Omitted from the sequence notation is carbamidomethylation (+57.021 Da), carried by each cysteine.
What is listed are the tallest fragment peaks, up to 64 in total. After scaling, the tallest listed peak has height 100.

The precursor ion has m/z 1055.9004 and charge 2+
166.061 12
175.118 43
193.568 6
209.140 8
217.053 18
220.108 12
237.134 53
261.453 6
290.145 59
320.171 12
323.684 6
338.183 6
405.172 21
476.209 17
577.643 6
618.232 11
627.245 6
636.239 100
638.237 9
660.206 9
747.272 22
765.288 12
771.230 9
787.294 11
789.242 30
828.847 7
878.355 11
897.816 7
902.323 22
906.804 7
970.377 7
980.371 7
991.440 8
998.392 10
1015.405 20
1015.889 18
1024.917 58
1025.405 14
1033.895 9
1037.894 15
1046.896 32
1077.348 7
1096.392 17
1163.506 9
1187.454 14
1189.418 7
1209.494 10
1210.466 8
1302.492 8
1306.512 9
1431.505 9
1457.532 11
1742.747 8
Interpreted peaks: y(1) +R 175.12, y(2) +D 290.15, y(3) +D 405.17, y(4) +A 476.21, y(5) +C 636.24, y(6) +E[Cation:Al] 789.24, y(7) +L 902.32, y(8) +L 1015.41, y(10) +GD 1187.45, b(2) +VH 237.13, b(3) +T 338.18, b(9) 1096.39, y(5)-H2O 618.23, y(6)-H2O 771.23, y(11)-H2O 1306.51, b(3)-H2O 320.17, a(2) 209.14, precursor-H2O 2+ 1046.90
What it could be: {"VHTECCHGDLLECADDR + an aluminium ion in place of three protons (+23.958 Da) (site open)": "90%"}
From protein: Albumin (ALB, P02768) | Taxon: Homo sapiens | Measured neutral mass: 2109.786 Da

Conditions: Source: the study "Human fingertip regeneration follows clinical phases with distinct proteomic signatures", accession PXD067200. Source species: Homo sapiens. Experimental condition: material: wound fluid; clinical group: fingertip amputation wound; treatment: silicone finger cap. The enzyme used for digestion was trypsin. Measured on Q Exactive HF.